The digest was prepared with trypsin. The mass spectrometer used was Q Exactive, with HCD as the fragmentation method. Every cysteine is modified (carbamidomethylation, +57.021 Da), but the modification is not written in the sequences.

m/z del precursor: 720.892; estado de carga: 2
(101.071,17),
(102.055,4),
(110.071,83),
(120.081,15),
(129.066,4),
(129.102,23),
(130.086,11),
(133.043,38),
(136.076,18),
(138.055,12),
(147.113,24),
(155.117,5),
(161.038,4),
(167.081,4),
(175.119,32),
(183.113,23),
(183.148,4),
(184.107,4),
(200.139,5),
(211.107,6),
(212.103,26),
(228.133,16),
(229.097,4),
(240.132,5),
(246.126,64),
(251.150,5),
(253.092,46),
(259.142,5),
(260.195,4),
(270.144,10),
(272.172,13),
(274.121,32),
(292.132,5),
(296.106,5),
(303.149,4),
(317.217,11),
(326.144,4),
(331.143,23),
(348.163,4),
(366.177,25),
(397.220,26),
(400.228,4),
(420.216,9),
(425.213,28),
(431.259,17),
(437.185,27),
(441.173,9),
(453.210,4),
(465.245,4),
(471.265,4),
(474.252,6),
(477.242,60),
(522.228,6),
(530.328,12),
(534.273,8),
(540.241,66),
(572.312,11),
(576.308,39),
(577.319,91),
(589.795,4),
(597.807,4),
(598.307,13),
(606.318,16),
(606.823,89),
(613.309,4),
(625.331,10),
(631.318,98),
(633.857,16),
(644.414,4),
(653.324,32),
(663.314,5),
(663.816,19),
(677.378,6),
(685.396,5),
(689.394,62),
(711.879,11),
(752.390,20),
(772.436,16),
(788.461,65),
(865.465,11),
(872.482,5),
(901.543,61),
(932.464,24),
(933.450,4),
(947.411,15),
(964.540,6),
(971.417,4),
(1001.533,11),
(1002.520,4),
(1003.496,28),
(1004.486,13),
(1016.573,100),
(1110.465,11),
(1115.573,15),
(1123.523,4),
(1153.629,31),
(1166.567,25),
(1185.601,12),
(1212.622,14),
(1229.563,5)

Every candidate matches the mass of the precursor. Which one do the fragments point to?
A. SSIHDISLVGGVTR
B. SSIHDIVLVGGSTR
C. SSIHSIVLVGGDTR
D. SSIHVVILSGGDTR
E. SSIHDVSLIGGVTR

SSIHDIVLVGGSTR (B). Totals of matched b and y ions: 11 for A, 18 for B, 8 for C, 7 for D and 10 for E.

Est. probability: 99%
Explained peaks:
1016.573 → y10
577.319 → y11^2
110.071 → immonium H
540.241 → b5
788.461 → y8
689.394 → y7
901.543 → y9
477.242 → y5
253.092 → int. HD
576.308 → y6
653.324 → b6
175.119 → y1
1153.629 → y11
425.213 → b4
397.220 → a4
366.177 → int. IHD
752.390 → b7
633.857 → y12^2
865.465 → b8
711.879 → p-H2O^2
625.331 → a6
270.144 → b3-H2O
420.216 → y4
677.378 → y13^2
964.540 → b9
522.228 → b5-H2O
251.150 → int. IH
259.142 → y2-NH3
453.210 → int. SIHD
465.245 → int. HDIV
Probably mixed in: CLYACSLTAQPR (2+), giving y2 272.172, b2 274.121, y3 400.228, b3 437.185, y4 471.265, y5 572.312, y6 685.396, y8 932.464, y9 1003.496, y10 1166.567